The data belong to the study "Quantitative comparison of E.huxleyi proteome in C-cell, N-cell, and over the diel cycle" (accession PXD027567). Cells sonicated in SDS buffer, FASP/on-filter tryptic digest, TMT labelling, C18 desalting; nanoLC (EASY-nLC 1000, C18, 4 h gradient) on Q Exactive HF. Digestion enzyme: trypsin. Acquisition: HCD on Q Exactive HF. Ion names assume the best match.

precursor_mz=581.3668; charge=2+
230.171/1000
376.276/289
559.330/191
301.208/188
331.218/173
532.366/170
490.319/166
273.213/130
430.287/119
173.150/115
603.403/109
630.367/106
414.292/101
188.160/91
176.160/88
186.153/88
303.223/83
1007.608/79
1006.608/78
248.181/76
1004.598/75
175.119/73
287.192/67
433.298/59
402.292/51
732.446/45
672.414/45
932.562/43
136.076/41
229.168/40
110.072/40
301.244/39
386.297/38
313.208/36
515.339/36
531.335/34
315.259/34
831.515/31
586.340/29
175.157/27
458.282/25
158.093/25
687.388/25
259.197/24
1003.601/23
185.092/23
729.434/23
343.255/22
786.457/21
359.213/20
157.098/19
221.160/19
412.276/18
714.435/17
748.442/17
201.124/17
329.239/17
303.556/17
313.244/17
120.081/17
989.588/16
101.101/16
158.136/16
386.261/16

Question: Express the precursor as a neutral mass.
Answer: 1160.719 Da, found by subtracting 1.00728 from the m/z and multiplying the difference by 2.

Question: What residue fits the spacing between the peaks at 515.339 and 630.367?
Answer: Gap of 115.028 observed, consistent with residue mass 115.027 for aspartate (D).

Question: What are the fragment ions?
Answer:
376.276 → y1 +K(+229.16)
532.366 → y3 +GV
748.442 → y5 +TD
301.208 → b1 +(+229.16)-A
414.292 → b2 +L
515.339 → b3 +T
630.367 → b4 +D
687.388 → b5 +G
786.457 → b6 +V
273.213 → a1
386.297 → a2
230.171 → tag ion

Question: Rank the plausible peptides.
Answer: {"(+229.16)-ALTDGVK(+229.16)": "secure, 98%"}

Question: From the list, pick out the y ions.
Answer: y1, y3 and y5.

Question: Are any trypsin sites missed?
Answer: None were missed.

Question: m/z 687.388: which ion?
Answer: The peak at m/z 687.388 comes from b5, that is, the first 5 residues (ALTDG), charge 1+.

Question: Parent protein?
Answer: Mg-protoporphyrin IX chelatase (chlI, Q4G388), residues 128 to 134.